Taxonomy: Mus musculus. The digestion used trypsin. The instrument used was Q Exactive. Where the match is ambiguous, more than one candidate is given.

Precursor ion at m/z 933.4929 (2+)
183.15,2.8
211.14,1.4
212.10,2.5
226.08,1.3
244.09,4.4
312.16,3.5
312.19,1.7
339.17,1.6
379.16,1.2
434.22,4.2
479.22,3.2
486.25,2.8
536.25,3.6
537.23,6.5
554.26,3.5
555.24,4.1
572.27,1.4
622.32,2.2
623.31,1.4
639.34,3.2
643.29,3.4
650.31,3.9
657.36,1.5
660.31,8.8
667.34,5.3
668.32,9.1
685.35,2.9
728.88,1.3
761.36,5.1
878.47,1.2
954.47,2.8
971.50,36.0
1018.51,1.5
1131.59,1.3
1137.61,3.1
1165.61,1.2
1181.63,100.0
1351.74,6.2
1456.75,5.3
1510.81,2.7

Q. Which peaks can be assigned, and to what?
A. 434.22 y3 +MQR; 660.31 y5 +PE; 761.36 y6 +T; 971.50 y8 +PI; 486.25 y8²⁺; 1181.63 y10 +PI; 1351.74 y12 +GI; 244.09 b2 +EN; 572.27 b6; 685.35 b7 +I; 643.29 y5-NH3; 954.47 y8-NH3; 639.34 y11-NH3²⁺; 226.08 b2-H2O; 339.17 b3-H2O; 554.26 b6-H2O; 555.24 b6-NH3; 667.34 b7-H2O; 668.32 b7-NH3; 878.47 b9-NH3; 657.36 a7; 183.15 internal-IP-CO; 211.14 internal-IP; 312.19 internal-PIT

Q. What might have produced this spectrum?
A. ENLGTGIPIPITPEMQR (prob. 99%)

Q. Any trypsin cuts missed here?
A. No.

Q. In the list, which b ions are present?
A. b2, b6 and b7.

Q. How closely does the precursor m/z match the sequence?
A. -0.2 ppm, based on a calculated m/z of 933.4931.